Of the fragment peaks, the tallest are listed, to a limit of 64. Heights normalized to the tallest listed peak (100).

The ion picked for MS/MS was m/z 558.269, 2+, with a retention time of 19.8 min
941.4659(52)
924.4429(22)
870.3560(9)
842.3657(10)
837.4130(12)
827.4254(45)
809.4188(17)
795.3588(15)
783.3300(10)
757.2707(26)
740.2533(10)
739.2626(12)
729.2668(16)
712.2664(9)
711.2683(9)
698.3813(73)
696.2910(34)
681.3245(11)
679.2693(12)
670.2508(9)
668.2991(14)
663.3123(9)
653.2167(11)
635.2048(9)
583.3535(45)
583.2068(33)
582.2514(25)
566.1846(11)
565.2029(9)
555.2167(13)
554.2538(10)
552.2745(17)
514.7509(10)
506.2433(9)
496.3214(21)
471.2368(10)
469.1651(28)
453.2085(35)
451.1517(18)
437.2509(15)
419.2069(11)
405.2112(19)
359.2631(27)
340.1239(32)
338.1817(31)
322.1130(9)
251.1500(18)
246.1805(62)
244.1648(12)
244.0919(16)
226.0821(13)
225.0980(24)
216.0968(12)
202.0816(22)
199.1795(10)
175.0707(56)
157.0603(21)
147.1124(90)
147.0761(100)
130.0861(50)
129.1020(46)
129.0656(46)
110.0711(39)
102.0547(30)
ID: SSNEDSHIVK (99%)
Chemical formula: C45H74N14O19; Calculated mass: 1114.5255 Da; Matched intensity: 74%; Neutral mass: 1114.523 Da; Residues the ladder does not order: none
Assignments:
102.0547: immonium E
110.0711: immonium H
129.1020: y1-H2O
130.0861: y1-NH3
147.0761: a2
147.1124: y1
157.0603: b2-H2O
175.0707: b2
202.0816: int(SN)
216.0968: int(NE-CO)
225.0980: int(SH)
226.0821: int(NE-H2O)
244.0919: int(NE)
246.1805: y2
251.1500: int(HI)
322.1130: int(DSH-H2O)
338.1817: int(SHI)
340.1239: int(DSH)
359.2631: y3
405.2112: y7-H2O++
437.2509: int(SHIV)
453.2085: int(DSHI)
469.1651: int(EDSH)
471.2368: y8++
496.3214: y4
506.2433: y9-NH3++
514.7509: y9++
583.3535: y5
698.3813: y6
739.2626: b7-H2O
757.2707: b7
809.4188: y7-H2O
827.4254: y7
842.3657: a8
870.3560: b8
924.4429: y8-NH3
941.4659: y8

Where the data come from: Experimental condition: run type: standard. The fragmentation method was HCD. The peptides are synthetic standards.